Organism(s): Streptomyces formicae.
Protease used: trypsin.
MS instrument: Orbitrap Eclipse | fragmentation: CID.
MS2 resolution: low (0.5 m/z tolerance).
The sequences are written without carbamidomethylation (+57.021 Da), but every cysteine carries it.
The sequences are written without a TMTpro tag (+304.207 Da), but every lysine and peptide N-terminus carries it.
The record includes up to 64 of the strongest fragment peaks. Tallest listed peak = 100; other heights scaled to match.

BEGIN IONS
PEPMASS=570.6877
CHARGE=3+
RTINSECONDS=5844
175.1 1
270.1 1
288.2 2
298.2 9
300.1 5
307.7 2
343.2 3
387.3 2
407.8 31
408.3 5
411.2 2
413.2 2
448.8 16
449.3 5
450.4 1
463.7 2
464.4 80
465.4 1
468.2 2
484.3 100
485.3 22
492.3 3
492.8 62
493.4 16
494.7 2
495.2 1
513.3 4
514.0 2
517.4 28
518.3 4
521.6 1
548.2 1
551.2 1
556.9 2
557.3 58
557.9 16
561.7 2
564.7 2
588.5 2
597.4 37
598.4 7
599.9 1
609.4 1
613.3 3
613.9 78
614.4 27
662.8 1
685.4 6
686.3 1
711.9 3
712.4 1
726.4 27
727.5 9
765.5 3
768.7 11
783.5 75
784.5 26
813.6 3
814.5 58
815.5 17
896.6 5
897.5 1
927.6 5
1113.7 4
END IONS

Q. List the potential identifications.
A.
- VIPAELGELPVLR	99%

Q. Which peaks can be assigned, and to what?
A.
288.2	y2
307.7	b3++
407.8	b5++
448.8	y8++
464.4	b6++
484.3	y4
485.3	y4 isotope
492.8	b7++
513.3	y9++
517.4	b2
518.3	b2 isotope
557.3	b8++
564.7	precursor-H2O+++
597.4	y5
598.4	y5 isotope
613.9	b9++
614.4	b3
685.4	b4
686.3	b4 isotope
711.9	b11++
726.4	y6
727.5	y6 isotope
765.5	y7-H2O
768.7	b12++
783.5	y7
784.5	y7 isotope
814.5	b5
815.5	b5 isotope
896.6	y8
897.5	y8 isotope
927.6	b6
1113.7	b8

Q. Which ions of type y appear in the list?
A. y2, y4, y5, y6, y7, y8 and y9.

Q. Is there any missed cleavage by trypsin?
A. Missed sites: 0.

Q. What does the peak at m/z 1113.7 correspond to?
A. At m/z 1113.7: b8, corresponding to the first 8 residues (VIPAELGE), charge 1+.

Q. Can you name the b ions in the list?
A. b2, b3, b4, b5, b6, b7, b8, b9, b11 and b12.